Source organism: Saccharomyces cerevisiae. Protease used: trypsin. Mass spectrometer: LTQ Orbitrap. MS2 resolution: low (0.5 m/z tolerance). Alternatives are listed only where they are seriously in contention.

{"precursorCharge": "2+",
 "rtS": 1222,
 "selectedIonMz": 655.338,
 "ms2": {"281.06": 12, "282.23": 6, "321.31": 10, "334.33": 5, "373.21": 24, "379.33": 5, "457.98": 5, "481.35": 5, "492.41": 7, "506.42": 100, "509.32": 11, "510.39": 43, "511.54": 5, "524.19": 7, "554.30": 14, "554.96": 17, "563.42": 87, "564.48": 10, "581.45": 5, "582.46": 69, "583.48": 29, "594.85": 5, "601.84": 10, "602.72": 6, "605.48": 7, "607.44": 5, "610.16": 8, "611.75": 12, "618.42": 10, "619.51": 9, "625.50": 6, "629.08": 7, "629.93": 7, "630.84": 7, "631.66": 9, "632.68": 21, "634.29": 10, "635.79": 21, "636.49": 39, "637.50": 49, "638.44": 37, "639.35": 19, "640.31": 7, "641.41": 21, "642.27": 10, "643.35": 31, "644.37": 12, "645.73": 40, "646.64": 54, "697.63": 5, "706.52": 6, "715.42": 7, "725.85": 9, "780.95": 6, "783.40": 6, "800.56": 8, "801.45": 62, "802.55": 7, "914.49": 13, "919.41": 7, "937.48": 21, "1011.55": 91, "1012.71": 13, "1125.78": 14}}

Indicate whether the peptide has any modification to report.
No, nothing to report.

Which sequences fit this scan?
SPNPIYQHPTR, high, 99%

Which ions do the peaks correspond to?
506.42 [y8^2] | 1011.55 [y8] | 563.42 [y9^2] | 801.45 [y6] | 646.64 [parent-H2O^2] | 510.39 [y4] | 373.21 [y3] | 937.48 [b8] | 554.30 [y9-H2O^2] | 1012.71 [y8 isotope] | 914.49 [y7] | 281.06 [b3-H2O] | 509.32 [b5] | 800.56 [b7] | 919.41 [b8-H2O] | 802.55 [y6 isotope] | 379.33 [b4-NH3] | 511.54 [y4 isotope] | 481.35 [a5] | 457.98 [y7^2]

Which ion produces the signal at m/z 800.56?
That's b7 at m/z 800.56, in other words the first 7 residues (SPNPIYQ), charge 1+.

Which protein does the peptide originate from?
SEH-associated protein 4 (SEA4, P38164), residues 229 to 239.

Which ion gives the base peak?
Peak m/z 506.42 -> y8^2: the last 8 residues (PIYQHPTR), charge 2+.